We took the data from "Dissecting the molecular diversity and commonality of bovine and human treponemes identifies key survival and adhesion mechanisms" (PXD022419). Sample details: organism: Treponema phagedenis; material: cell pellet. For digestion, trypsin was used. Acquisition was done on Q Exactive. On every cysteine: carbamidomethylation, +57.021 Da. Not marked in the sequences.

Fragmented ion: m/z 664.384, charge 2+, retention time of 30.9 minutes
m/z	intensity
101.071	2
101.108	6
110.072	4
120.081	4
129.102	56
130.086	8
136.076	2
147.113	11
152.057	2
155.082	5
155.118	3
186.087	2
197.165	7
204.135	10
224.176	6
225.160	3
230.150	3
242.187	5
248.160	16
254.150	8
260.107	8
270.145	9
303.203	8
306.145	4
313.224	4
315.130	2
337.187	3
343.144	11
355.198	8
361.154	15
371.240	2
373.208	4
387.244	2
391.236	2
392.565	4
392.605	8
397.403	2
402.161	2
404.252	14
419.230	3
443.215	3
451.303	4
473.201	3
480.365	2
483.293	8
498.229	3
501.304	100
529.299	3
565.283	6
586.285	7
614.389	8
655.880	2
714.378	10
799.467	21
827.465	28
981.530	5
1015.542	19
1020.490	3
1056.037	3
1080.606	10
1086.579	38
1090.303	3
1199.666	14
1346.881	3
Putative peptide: KLASEGQIPGVTK
ID confidence: 50%
Other candidates: KLASEGQLPGVTK, probability 50%
Measured neutral mass: 1326.753 Da
Fragment ions for the first candidate: 101.071 (imm Q), 101.108 (a1+), 129.102 (y1-H2O+), 130.086 (y1-NH3+), 147.113 (y1+), 155.082 (internal PG), 186.087 (internal GQ), 224.176 (b2-H2O+), 225.160 (b2-NH3+), 230.150 (y2-H2O+), 242.187 (b2+), 248.160 (y2+), 254.150 (internal PGV), 313.224 (b3+), 315.130 (internal EGQ), 355.198 (internal PGVT), 391.236 (y8-H2O++), 402.161 (internal SEGQ), 404.252 (y4+), 483.293 (y5-H2O+), 501.304 (y5+), 529.299 (b5+), 614.389 (y6+), 714.378 (b7+), 799.467 (y8+), 827.465 (b8+), 981.530 (b10+), 1015.542 (y10+), 1080.606 (b11+), 1086.579 (y11+), 1199.666 (y12+)